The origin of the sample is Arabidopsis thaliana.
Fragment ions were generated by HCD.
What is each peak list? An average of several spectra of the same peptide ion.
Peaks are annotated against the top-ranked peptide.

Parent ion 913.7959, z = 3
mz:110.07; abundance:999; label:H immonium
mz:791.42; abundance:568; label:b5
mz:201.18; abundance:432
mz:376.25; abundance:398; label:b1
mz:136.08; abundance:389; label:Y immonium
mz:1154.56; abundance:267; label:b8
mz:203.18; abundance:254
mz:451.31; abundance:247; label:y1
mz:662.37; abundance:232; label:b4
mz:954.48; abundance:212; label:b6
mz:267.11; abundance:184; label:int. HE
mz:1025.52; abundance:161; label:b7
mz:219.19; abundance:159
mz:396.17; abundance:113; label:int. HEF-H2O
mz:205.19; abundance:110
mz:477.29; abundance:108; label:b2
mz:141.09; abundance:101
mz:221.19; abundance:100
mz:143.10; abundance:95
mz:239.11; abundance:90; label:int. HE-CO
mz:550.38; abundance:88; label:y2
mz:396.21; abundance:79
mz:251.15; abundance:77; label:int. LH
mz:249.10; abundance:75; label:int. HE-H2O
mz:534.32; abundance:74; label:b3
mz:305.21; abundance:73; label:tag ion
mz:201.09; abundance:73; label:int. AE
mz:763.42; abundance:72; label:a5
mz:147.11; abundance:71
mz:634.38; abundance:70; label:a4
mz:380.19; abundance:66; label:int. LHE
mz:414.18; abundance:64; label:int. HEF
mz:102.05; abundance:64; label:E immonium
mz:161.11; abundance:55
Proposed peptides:
  [iTRAQ8plex]-ATGQEYAEFLHEFMC[Carbamidomethyl]AVK[iTRAQ8plex]	99%
Share of listed intensity explained: 77%; Bond coverage: 10 of 17; From protein: NADP-dependent malic enzyme 2 (NADP-ME2, Q9LYG3); Residues: 250-267